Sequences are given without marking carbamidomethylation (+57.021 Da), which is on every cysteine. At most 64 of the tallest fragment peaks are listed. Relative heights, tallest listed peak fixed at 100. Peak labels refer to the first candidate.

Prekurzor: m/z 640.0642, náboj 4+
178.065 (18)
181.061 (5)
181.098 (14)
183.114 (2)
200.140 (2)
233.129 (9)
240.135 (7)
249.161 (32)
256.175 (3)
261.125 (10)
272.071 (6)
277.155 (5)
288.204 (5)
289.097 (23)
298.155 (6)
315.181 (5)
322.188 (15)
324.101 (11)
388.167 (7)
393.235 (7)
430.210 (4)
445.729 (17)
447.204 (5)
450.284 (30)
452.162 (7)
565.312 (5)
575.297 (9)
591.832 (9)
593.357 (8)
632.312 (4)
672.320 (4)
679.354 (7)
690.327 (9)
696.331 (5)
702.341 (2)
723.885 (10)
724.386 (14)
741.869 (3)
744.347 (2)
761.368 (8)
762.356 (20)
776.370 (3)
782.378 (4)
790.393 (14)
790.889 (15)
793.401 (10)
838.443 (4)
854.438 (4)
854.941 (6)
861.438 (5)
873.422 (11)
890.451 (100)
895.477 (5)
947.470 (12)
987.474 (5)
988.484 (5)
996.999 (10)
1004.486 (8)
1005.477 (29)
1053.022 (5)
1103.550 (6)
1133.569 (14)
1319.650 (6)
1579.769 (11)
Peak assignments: 450.284 is y3 +FRK | 565.312 is y4 +D | 679.354 is y5 +N | 793.401 is y6 +N | 890.451 is y7 +P | 445.729 is y7^2+ | 1005.477 is y8 +D | 1133.569 is y9 +K | 1319.650 is y10 +W | 741.869 is y11^2+ +Y | 1579.769 is y12 +P | 790.393 is y12^2+ | 854.438 is y13^2+ +K | 947.470 is y15^2+ +GE | 996.999 is y16^2+ +V | 277.155 is b2 +IY | 776.370 is y6-NH3 | 873.422 is y7-NH3 | 987.474 is y8-H2O | 988.484 is y16-NH3^2+ | 249.161 is a2 | 233.129 is internal PY-CO | 261.125 is internal PY | 289.097 is internal CQ | 315.181 is internal WK | 324.101 is internal YC | 388.167 is internal CQV | 430.210 is internal WKD | 447.204 is internal PYW | 452.162 is internal YCQ | 575.297 is internal KPYW | 690.327 is internal PYWKD | 744.347 is internal PNNDFR | 790.889 is y12^2+ isotope | 854.941 is y13^2+ isotope
Putative peptide: IYCQVGEKPYWKDPNNDFRK
Chance of being right: 0.99
Modifications: only the fixed ones | Calculated monoisotopic mass: 2556.2220 Da | Protein match: Thioredoxin domain-containing protein 17 (TXNDC17, Q9BRA2) | Species: Homo sapiens | Observed mass: 2556.228 Da | Order not shown by the fragments: I1-Y2, C3-Q4, G6-E7, F18-K20

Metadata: The analysed material came from Homo sapiens. Experimental condition: material: cultured colon cancer cells; method: Q Exactive LC-MS/MS. These are HCD spectra.